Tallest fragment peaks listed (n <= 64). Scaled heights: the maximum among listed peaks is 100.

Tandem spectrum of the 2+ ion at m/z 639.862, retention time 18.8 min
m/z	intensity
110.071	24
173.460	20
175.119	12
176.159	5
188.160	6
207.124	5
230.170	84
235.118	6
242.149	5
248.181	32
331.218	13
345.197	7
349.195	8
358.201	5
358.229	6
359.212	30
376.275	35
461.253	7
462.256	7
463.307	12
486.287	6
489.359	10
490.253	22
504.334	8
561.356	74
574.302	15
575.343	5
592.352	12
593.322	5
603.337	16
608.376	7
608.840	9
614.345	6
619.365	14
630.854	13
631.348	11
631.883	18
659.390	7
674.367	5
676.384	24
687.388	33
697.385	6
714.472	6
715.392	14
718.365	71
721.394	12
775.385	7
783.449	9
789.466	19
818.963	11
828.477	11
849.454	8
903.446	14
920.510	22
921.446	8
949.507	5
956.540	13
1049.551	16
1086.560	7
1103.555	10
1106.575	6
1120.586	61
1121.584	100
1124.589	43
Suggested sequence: (tmt)-MELDGQK(tmt), probability 0.45; (tmt)-MEIDGQK(tmt), probability 0.45; (tmt)-EMLDGQK(tmt), probability 0.05
Assignments for the first candidate:
376.28 → y1
504.33 → y2
561.36 → y3
676.38 → y4
789.47 → y5
490.25 → b2
603.34 → b3
718.37 → b4
775.39 → b5
903.45 → b6
462.26 → a2
575.34 → a3
630.85 → p-H2O++
631.35 → p-NH3++
230.17 → intact tag

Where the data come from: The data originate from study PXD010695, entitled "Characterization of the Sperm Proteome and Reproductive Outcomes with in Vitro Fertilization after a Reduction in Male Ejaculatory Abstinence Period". This one is from Homo sapiens. For digestion, trypsin was used. Peptides were fragmented with HCD and the spectra were recorded on Orbitrap Fusion.